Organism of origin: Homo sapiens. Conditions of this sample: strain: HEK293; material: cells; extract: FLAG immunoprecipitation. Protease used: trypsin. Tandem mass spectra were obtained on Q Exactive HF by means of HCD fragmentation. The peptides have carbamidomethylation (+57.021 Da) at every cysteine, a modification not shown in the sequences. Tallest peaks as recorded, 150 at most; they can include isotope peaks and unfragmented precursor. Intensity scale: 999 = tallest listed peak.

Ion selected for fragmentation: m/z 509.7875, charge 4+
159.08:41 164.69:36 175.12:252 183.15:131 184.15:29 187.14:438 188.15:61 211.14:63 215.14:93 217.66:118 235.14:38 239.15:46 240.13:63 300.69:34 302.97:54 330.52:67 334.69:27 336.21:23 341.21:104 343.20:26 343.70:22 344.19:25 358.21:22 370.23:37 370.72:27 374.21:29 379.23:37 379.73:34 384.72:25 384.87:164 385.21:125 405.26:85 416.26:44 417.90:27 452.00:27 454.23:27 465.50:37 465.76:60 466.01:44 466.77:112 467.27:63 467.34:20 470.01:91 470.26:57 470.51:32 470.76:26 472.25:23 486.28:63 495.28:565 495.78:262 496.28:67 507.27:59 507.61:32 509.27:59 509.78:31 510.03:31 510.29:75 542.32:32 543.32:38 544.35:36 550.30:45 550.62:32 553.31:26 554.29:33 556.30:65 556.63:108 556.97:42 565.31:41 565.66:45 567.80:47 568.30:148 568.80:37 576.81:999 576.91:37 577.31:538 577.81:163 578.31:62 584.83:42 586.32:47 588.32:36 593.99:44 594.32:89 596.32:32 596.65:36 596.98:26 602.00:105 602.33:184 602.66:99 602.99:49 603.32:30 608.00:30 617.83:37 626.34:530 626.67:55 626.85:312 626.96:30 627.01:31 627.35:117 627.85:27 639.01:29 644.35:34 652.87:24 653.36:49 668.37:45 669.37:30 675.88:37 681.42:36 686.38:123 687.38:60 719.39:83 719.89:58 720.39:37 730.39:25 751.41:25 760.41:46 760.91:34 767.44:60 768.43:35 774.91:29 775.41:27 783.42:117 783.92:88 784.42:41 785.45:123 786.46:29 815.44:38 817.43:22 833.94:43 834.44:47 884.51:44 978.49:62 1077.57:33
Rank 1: TLQKQSVVYGGKSTIRDR [near certain]
Calculated monoisotopic mass: 2035.1174 Da | Share of listed intensity explained: 65% | Bond coverage: 11 of 17 | Source protein: U4/U6 small nuclear ribonucleoprotein Prp31 (PRPF31, Q8WWY3) | Order not shown by the fragments: T1-L2, G11-K12, S13-D17
Annotation:
175.12 → y(1)
187.14 → a(2)
188.15 → a(2) iso1
215.14 → b(2)
330.52 → y(9)^3
334.69 → b(6)-18^2
343.20 → b(3)
343.70 → b(6)^2
344.19 → internal-KQS
374.21 → y(6)^2
384.87 → y(10)^3
385.21 → y(10)^3 iso1
417.90 → y(11)^3
466.77 → y(8)^2
467.27 → y(8)^2 iso1
472.25 → internal-QKQS
486.28 → y(9)-18^2
495.28 → y(9)^2
495.78 → y(9)^2 iso1
496.28 → y(9)^2 iso2
509.78 → precursor^4
510.03 → precursor^4 iso1
510.29 → precursor^4 iso2
565.31 → y(15)^3
567.80 → y(10)-18^2
568.30 → y(10)-17^2
568.80 → y(10)-17^2 iso1
576.81 → y(10)^2
577.31 → y(10)^2 iso1
577.81 → y(10)^2 iso2
578.31 → y(10)^2 iso3
608.00 → y(16)^3
617.83 → y(11)-17^2
626.34 → y(11)^2
626.85 → y(11)^2 iso1
627.35 → y(11)^2 iso2
627.85 → y(11)^2 iso3
668.37 → b(6)-18
669.37 → b(6)-18 iso1
675.88 → y(12)^2
686.38 → b(6)
687.38 → b(6) iso1
719.39 → y(13)^2
719.89 → y(13)^2 iso1
720.39 → y(13)^2 iso2
730.39 → y(6)-17
767.44 → b(7)-18
774.91 → y(14)-17^2
775.41 → y(14)-17^2 iso1
783.42 → y(14)^2
783.92 → y(14)^2 iso1
784.42 → y(14)^2 iso2
785.45 → b(7)
884.51 → b(8)